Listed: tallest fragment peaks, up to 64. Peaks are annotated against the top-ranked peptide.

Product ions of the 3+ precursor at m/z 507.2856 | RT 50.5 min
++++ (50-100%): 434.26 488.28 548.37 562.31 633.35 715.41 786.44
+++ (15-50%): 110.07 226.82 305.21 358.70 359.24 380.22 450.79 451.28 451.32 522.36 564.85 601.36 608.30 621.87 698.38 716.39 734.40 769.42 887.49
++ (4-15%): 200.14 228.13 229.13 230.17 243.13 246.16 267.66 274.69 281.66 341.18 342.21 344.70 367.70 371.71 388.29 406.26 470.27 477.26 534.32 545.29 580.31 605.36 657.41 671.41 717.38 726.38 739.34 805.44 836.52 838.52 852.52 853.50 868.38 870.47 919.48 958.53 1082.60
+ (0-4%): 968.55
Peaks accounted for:
y2 +AR: 246.16
y3 +I: 359.24
y4 +E: 488.28
y5 +L: 601.36
y6 +N: 715.41
y7 +A: 786.44
y8 +T: 887.49
y9 +A: 958.53
b1 +(tmtpro)-E: 434.26
b2 +Q: 562.31
b3 +A: 633.35
b4 +T: 734.40
b5 +A: 805.44
b6 +N: 919.48
y2-NH3: 229.13
y3-NH3: 342.21
y4-H2O: 470.27
y6-NH3: 698.38
y7-NH3: 769.42
y8-NH3: 870.47
b2-NH3: 545.29
b4-H2O: 716.39
a1: 406.26
a2: 534.32
a3: 605.36
int NL-CO: 200.14
int NL: 228.13
int LE: 243.13
cleaved tag: 305.21
Shortlist:
1. (tmtpro)-EQATANLEIAR [99%]
Modifications: a TMTpro tag on the N-terminus; Elemental formula: C58[13C]7H111N17[15N]2O22; Calculated mass: 1518.8327 Da; Bond coverage: 9 of 10; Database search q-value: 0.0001; From protein: Uncharacterized protein (Bd2697, Q6MJS2); Organism: Bdellovibrio bacteriovorus; Precursor neutral mass: 1518.835 Da; Residues the ladder does not order: A10-R11

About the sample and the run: The material is from Bdellovibrio bacteriovorus HD100. Sample details: strain: HD100 and K-12 MG1655; material: cell pellet; genotype: wild type; medium: Ca/HEPES buffer. The protein sample was treated with trypsin for digestion. MS used: Orbitrap Fusion Lumos.